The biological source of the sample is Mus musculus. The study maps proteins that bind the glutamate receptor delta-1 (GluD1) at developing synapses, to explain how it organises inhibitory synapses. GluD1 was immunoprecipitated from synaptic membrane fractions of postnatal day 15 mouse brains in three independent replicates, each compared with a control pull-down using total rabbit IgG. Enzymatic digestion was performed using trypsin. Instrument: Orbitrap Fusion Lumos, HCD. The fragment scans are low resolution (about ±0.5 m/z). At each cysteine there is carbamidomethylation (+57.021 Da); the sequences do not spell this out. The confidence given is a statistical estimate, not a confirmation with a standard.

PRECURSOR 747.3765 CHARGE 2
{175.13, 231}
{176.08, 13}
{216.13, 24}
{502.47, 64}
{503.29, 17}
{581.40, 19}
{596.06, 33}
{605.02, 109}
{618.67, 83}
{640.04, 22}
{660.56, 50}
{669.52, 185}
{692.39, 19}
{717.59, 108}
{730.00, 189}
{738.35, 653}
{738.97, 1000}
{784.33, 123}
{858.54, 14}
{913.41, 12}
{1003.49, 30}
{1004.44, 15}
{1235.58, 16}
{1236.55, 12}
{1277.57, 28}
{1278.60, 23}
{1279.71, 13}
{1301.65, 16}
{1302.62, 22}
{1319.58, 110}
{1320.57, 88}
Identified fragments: y1 (175.13) | y4 (581.40) | y9^2 (605.02) | b6 (669.52) | b7 (784.33) | b8 (913.41) | b11 (1319.58) | b11^2 (660.56) | y9-18^2 (596.06) | b11-18 (1301.65) | b11-17 (1302.62) | prec-18^2 (738.35) | b11+i (1320.57)
Suggested sequence: GLDRVQDEYSRR
Est. probability: 0.90
Not ruled out: none close
Modified residues: none
Theoretical neutral mass: 1492.7383 Da
Error: +0.1 ppm
Matched intensity: 49%
Organism: Mus musculus
Observed mass: 1492.738 Da
Order not fixed by the main ion series: G1-D3, R4-Q6, Y9-R11